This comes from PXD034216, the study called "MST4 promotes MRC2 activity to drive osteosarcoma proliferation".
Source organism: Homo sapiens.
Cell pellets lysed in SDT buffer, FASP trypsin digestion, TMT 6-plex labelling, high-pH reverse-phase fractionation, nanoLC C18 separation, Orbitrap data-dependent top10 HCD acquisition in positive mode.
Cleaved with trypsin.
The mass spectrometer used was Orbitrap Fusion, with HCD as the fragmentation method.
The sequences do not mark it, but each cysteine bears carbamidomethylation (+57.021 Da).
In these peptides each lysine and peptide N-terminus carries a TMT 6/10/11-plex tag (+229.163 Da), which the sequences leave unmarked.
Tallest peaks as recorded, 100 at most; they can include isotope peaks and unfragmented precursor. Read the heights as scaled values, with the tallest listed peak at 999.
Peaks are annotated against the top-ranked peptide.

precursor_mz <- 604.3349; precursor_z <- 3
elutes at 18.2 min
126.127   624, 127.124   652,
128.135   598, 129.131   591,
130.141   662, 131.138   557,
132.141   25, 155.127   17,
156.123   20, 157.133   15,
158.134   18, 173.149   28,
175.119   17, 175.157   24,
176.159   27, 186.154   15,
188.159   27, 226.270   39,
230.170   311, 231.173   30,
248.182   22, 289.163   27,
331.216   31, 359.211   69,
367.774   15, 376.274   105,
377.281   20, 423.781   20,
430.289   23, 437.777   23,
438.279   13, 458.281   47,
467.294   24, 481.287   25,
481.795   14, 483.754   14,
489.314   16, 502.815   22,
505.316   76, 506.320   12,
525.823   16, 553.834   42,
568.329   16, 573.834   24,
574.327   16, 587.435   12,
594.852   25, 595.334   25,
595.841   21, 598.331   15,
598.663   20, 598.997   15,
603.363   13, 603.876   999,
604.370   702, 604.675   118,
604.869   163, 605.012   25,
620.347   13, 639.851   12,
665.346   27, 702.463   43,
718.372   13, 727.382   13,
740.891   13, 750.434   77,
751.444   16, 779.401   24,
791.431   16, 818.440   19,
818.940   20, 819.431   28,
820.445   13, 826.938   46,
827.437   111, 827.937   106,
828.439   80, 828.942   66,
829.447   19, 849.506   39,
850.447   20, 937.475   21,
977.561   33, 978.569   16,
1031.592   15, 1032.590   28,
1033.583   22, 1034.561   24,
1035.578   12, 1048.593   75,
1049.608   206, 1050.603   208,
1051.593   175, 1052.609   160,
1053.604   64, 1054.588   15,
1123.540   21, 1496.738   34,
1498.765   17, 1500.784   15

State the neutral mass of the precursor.
1809.983 Da. Working: subtract the proton mass 1.00728 from the m/z, then multiply by 3.

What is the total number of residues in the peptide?
Length: 10 residues.

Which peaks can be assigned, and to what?
- y1 +K, 376.274
- y2 +E, 505.316
- y3 +C, 665.346
- y4 +N, 779.401
- y6 +SA, 937.475
- y8 +GE, 1123.540
- y9++ +K, 740.891
- b1 +T, 331.216
- b4++ +KGE, 437.777
- b5++ +S, 481.287
- b6 +A, 1032.590
- b7++ +N, 573.834
- b9++ +CE, 718.372
- precursor-H2O+++, 598.331
- precursor-NH3+++, 598.663
- cleaved tag, 230.170
- tag reporter, 126.127
- tag reporter, 127.124
- tag reporter, 128.135
- tag reporter, 129.131
- tag reporter, 130.141
- tag reporter, 131.138
- tag reporter 13C, 132.141
- cleaved tag 13C, 231.173
- y1 13C, 377.281
- b4++ 13C, 438.279
- y2 13C, 506.320
- precursor-NH3+++ 13C, 598.997

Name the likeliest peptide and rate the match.
TKGESANCEK
Confidence: confident, 99%

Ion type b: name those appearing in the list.
b1, b4, b5, b6, b7 and b9.